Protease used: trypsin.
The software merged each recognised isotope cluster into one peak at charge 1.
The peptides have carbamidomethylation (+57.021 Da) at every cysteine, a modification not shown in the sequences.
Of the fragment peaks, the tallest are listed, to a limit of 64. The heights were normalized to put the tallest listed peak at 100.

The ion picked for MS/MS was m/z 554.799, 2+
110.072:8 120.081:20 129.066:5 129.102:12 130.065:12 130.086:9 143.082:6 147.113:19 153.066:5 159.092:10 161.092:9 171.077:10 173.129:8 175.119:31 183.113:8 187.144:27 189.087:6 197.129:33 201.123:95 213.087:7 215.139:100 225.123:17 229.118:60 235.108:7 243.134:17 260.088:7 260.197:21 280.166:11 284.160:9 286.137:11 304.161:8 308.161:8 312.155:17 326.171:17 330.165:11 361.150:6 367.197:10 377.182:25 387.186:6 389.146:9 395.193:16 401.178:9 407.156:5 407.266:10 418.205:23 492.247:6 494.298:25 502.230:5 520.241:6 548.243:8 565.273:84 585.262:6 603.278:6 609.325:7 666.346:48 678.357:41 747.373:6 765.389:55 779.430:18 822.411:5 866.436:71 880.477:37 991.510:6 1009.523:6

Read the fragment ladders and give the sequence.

The precursor at m/z 554.799 with charge 2+ has a neutral mass of 1107.583 Da.

Here is the y series, read from the C-terminus and starting from water plus a proton (19.018):
y1 147.113: +128.095 = K
y2 260.197: +113.084 = L/I
y3 407.266: +147.069 = F
y4 494.298: +87.032 = S
y5 609.325: +115.027 = D
y6 666.346: +57.021 = G
y7 779.430: +113.084 = L/I
y8 880.477: +101.047 = T
y9 1009.523: +129.046 = E
Spacing between the final y ion and MH+: 99.07 = V

b ladder (N-terminus first), start = proton (1.007):
b2 229.118: +228.111 = a gap, perhaps D + L/I, or E + V, or M + P
b3 330.165: +101.047 = T

Sequence matched: VETLGDSFLK (theoretical mass 1107.581 Da). Note that the steps do not separate L from I.

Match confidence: 99%
Ion assignments:
- 120.08: F immonium
- 129.10: y1-H2O
- 130.09: y1-NH3
- 147.11: y1
- 201.12: a2
- 229.12: b2
- 260.09: int GDS
- 260.20: y2
- 312.16: b3-H2O
- 330.17: b3
- 387.19: int TLGD
- 407.16: int GDSF
- 407.27: y3
- 494.30: y4
- 609.33: y5
- 666.35: y6
- 779.43: y7
- 880.48: y8
- 991.51: y9-H2O
- 1009.52: y9